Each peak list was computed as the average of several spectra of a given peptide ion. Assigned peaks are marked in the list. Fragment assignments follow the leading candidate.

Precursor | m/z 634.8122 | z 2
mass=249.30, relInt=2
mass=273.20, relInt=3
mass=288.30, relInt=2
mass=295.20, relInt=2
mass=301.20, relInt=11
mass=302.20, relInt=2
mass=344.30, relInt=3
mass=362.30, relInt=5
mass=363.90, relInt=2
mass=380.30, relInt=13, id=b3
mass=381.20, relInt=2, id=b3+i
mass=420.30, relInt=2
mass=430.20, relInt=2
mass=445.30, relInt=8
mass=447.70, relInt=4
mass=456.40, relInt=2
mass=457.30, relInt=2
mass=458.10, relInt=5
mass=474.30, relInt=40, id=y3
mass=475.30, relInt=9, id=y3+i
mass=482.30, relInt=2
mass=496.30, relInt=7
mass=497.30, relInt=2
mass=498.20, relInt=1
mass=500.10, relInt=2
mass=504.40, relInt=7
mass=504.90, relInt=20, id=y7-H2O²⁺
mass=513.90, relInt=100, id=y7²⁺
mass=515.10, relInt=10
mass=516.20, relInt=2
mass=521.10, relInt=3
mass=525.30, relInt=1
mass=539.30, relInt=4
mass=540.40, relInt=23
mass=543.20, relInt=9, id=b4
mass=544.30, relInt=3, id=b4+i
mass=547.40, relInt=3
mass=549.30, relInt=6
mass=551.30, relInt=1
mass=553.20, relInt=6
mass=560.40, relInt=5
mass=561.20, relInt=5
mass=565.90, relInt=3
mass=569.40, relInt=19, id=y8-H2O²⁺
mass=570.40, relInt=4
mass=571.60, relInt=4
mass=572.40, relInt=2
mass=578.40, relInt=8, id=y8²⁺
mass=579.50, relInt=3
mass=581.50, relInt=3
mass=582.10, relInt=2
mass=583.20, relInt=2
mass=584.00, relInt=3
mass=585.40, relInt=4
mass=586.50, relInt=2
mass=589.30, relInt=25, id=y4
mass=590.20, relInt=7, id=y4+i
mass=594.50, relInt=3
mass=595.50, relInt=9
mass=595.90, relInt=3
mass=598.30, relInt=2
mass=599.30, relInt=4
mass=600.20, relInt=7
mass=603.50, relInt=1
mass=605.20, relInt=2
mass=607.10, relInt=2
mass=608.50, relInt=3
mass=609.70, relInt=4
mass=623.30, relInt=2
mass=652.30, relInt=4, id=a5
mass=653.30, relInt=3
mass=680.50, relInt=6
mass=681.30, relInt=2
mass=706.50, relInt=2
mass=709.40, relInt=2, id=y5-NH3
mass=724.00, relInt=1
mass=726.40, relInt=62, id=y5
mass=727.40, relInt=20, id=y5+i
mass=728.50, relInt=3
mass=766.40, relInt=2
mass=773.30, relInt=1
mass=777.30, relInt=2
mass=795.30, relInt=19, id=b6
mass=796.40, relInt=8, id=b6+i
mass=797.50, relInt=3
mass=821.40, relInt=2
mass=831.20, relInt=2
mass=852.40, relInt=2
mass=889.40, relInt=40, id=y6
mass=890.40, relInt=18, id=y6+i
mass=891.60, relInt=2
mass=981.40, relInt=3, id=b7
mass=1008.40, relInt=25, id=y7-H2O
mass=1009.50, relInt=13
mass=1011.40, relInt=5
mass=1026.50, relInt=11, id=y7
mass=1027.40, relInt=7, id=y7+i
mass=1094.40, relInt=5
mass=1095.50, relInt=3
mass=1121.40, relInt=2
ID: IEHYHDWLR
Match confidence: 99%
Runners-up: none found
Molecular formula: C59H81N17O15
Monoisotopic mass: 1267.6098 Da
Explained intensity: 63%
Source protein: Protein YciE (yciE, P21363)
Position in protein: 4-12
Organism: Escherichia coli

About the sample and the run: Biological source: Escherichia coli. Which fragmentation method? CID. The fragment scans are low resolution (about ±0.5 m/z).